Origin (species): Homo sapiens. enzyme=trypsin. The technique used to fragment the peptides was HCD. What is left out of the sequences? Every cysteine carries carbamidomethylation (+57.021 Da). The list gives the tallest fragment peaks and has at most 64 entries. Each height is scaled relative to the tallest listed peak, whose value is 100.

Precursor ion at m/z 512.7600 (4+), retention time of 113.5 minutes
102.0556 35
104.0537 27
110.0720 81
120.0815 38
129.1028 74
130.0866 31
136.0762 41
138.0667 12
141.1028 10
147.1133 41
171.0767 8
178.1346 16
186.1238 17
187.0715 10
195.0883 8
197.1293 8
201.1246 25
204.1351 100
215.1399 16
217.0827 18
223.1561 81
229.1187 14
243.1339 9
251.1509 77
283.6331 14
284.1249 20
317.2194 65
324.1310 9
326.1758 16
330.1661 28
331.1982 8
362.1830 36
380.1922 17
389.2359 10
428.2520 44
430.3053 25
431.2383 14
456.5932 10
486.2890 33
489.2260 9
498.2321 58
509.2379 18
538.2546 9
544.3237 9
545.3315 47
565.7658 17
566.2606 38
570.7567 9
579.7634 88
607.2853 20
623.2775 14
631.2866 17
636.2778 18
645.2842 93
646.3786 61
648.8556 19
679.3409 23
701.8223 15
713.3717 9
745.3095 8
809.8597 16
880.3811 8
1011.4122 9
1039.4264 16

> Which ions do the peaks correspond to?
- 147.1133: y1 +K
- 204.1351: y2 +G
- 317.2194: y3 +I
- 430.3053: y4 +I
- 545.3315: y5 +D
- 646.3786: y6 +T
- 648.8556: y11^2
- 713.3717: y12^2 +E
- 251.1509: b2 +HI
- 380.1922: b3 +E
- 509.2379: b4 +E
- 566.2606: b5 +G
- 283.6331: b5^2
- 623.2775: b6 +G
- 498.2321: b9^2 +ESR
- 579.7634: b10^2 +Y
- 645.2842: b11^2 +M
- 701.8223: b12^2 +I
- 809.8597: b14^2 +TD
- 129.1028: y1-18
- 130.0866: y1-17
- 186.1238: y2-18
- 362.1830: b3-18
- 489.2260: b9-18^2
- 570.7567: b10-18^2
- 636.2778: b11-18^2
- 223.1561: a2
- 187.0715: internal-EG
- 197.1293: internal-IT-18
- 201.1246: internal-DI-28
- 215.1399: internal-IT
- 217.0827: internal-ES
- 229.1187: internal-DI
- 243.1339: internal-IE
- 330.1661: internal-ITD
- 102.0556: imm. E
- 104.0537: imm. M
- 110.0720: imm. H
- 136.0762: imm. Y

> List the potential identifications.
HIEEGGESRYMITDIIGK 99%

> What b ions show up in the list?
b2, b3, b4, b5, b6, b9, b10, b11, b12 and b14.

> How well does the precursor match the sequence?
That is an error of +3.1 ppm, since the calculated m/z is 512.7584.

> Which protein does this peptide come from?
Acetyl-CoA carboxylase 2 (ACACB, O00763), residues 1882 to 1899.

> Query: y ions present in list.
y1, y2, y3, y4, y5, y6, y11 and y12.